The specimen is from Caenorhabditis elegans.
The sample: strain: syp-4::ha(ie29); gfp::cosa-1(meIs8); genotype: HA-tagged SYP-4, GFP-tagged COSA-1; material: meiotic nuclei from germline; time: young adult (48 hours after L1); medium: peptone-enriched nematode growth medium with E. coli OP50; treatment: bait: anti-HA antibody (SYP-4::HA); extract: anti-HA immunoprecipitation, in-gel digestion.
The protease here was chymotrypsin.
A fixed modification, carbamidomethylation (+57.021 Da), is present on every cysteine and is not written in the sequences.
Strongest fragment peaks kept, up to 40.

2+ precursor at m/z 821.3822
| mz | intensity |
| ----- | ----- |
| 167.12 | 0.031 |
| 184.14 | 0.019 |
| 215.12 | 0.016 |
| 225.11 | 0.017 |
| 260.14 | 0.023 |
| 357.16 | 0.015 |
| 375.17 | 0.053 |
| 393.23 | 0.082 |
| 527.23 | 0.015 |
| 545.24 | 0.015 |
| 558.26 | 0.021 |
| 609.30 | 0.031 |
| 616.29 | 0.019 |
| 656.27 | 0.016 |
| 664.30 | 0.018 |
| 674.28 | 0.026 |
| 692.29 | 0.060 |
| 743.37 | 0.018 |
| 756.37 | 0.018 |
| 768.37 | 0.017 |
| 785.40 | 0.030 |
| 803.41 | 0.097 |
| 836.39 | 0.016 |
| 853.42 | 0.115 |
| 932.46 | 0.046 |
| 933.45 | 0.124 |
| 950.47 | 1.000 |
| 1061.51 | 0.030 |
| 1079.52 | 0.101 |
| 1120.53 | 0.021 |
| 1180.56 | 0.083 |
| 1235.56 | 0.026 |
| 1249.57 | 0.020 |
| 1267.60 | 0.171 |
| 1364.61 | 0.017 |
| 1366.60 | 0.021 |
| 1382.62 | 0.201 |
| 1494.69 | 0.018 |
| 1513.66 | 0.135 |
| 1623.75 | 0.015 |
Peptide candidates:
1. KMDSTEPPFSEARF (firm)
Modified residues: none | Formula: C72H108N18O24S | Precursor error: -0.4 ppm | Explained intensity: 85% | Bond coverage: 10 of 13 | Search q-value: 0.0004 | Species: Caenorhabditis elegans | Peptide ends: one end was not made by the enzyme
Peak labels:
260.14 → b2
357.16 → b3-H2O
375.17 → b3
393.23 → y3
545.24 → b5-H2O
558.26 → int PPFSE
609.30 → y5
664.30 → a6
674.28 → b6-H2O
692.29 → b6
756.37 → y6
836.39 → y7-NH3
853.42 → y7
932.46 → y8-H2O
933.45 → y8-NH3
950.47 → y8
1061.51 → y9-H2O
1079.52 → y9
1180.56 → y10
1267.60 → y11
1364.61 → y12-H2O
1382.62 → y12
1513.66 → y13